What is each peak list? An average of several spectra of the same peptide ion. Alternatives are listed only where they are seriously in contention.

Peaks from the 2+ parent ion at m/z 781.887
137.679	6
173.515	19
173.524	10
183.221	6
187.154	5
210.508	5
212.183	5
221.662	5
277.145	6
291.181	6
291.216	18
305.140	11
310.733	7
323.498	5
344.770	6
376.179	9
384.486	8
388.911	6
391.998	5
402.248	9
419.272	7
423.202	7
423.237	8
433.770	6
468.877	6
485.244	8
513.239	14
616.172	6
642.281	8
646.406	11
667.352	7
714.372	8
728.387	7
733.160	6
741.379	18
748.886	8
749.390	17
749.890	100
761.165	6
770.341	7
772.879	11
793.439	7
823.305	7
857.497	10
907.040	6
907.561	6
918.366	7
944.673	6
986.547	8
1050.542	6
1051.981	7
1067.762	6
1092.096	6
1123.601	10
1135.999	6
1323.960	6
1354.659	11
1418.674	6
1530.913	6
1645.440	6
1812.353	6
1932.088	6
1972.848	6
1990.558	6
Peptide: (itraq4)-C(cam)AHEQM(ox)NIQK(itraq4)
Estimated probability: 99%
Mods: an iTRAQ 4-plex tag on the N-terminus, carbamidomethylation on C1, oxidation on M6 and an iTRAQ 4-plex tag on K10; Formula: C58[13C]6H107N19[15N]2O20S2; Bond coverage: 8 of 9
Peak assignments: 277.145 -> a1; 291.216 -> y1; 305.140 -> b1; 376.179 -> b2; 402.248 -> y2-NH3; 419.272 -> y2; 485.244 -> a3; 513.239 -> b3; 642.281 -> b4; 646.406 -> y4; 749.890 -> p-CH4SO++; 770.341 -> b5; 772.879 -> p-H2O++; 793.439 -> y5; 857.497 -> y6-CH4SO; 986.547 -> y7-CH4SO; 1050.542 -> y7; 1123.601 -> y8-CH4SO

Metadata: The origin of the sample is Plasmodium falciparum. The data were collected using HCD fragmentation.